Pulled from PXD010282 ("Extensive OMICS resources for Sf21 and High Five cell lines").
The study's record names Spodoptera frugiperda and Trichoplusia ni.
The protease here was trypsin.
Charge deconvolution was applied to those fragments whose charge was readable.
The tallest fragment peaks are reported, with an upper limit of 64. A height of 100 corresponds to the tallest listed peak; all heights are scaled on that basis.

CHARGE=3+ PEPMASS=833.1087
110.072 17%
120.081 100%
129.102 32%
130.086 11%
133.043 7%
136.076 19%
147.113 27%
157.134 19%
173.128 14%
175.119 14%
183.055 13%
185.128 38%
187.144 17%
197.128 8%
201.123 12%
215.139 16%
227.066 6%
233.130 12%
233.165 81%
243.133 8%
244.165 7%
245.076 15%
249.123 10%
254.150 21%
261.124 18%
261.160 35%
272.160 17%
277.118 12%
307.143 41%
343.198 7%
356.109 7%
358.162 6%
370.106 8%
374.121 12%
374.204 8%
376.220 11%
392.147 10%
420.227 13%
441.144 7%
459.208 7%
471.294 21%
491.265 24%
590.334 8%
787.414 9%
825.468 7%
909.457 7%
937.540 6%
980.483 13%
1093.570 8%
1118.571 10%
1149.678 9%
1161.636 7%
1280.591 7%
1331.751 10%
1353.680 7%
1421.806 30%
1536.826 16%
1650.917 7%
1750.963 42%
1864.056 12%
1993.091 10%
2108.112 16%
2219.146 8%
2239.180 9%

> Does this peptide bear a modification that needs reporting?
Yep: carbamidomethylation on C20.

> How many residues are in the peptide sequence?
21 residues in total.

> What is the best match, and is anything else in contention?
{"LFEDEITLDSLQRPHLVALC(cam)K": "99%"}

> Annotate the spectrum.
147.113 y(1) +K; 307.143 y(2) +C(cam); 420.227 y(3) +L; 491.265 y(4) +A; 590.334 y(5) +V; 1421.806 y(12); 1536.826 y(13) +D; 825.468 y(14)++ +L; 1750.963 y(15) +T; 1864.056 y(16) +I; 1993.091 y(17) +E; 2108.112 y(18) +D; 261.160 b(2) +LF; 129.102 y(1)-H2O; 130.086 y(1)-NH3; 2219.146 y(19)-H2O; 233.165 a(2); 157.134 internal-AL-CO; 173.128 internal-SL-CO; 185.128 internal-AL; 187.144 internal-IT-CO; 197.128 internal-IT-H2O; 201.123 internal-SL; 215.139 internal-IT; 227.066 internal-ED-H2O; 243.133 internal-EI; 245.076 internal-ED; 249.123 internal-FE-CO; 277.118 internal-FE; 356.109 internal-EDE-H2O; 358.162 internal-DEI; 374.121 internal-EDE; 392.147 internal-FED; 459.208 internal-DEIT; 110.072 imm(H); 120.081 imm(F); 133.043 imm(C(cam))

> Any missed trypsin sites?
No site was missed.

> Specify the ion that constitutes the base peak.
Ion imm(F) is the peak at m/z 120.081: the immonium ion of phenylalanine.